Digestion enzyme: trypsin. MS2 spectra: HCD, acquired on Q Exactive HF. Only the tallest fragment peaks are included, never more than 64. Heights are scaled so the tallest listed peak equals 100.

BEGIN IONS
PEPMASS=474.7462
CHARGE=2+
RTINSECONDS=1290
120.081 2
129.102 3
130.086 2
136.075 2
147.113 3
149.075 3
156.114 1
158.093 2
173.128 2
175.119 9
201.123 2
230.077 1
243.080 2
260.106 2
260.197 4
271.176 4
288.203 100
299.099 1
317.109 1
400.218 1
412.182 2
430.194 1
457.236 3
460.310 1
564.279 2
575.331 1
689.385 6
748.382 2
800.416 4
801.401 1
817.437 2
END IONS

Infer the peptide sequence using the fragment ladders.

Precursor (2+) at m/z 474.7462: neutral mass 947.478 Da.

y ladder, read from the C-terminal end, beginning with water plus a proton (19.018):
y1 147.113: +128.095 = K
y2 260.197: +113.084 = L/I
y4 460.310: +200.113 = a gap, perhaps L/I + S, or T + V
y5 575.331: +115.021 = D
y6 689.385: +114.054 = N
y7 817.437: +128.052 = Q
Last y -> MH+ (whole peptide): 131.05 = M

Putting the steps together: MQND[200.113]LK. This is not a full sequence. I and L are not distinguished.

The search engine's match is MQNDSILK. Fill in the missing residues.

SI accounts for the 200.113 gap (calc. 200.116).
The whole peptide comes to 947.475 Da, against 947.478 measured.

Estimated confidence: 0.99
Matched peaks: 129.102 -> y(1)-H2O, 130.086 -> y(1)-NH3, 147.113 -> y(1), 243.080 -> b(2)-NH3, 260.106 -> b(2), 260.197 -> y(2), 400.218 -> y(7)-H2O^2, 460.310 -> y(4), 575.331 -> y(5), 689.385 -> y(6), 800.416 -> y(7)-NH3, 817.437 -> y(7)